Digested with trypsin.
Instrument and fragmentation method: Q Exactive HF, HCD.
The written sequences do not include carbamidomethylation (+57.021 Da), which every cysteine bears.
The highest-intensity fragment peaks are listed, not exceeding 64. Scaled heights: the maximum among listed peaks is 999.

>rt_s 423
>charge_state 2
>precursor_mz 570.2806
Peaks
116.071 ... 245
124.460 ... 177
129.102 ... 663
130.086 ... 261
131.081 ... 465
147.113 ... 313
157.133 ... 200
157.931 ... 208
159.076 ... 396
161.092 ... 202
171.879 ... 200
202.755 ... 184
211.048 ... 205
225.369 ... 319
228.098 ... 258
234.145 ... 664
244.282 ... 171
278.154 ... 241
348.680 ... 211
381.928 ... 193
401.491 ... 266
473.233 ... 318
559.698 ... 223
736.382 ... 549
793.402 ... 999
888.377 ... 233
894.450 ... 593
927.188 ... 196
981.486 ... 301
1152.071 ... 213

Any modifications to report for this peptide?
No, none.

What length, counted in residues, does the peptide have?
Number of residues: 12.

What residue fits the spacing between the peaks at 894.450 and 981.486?
The spacing comes out at 87.036. That corresponds to serine (S), residue mass 87.032.

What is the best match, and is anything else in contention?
{"ASSTGSNSTISK": "99%"}

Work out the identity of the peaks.
129.102: y1-18, 130.086: y1-17, 131.081: a2, 147.113: y1, 159.076: b2, 228.098: b3-18, 234.145: y2, 736.382: y7, 793.402: y8, 894.450: y9, 981.486: y10

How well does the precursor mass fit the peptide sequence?
Calculated m/z: 570.2806; error: 0.0 ppm.

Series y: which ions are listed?
y1, y2, y7, y8, y9 and y10.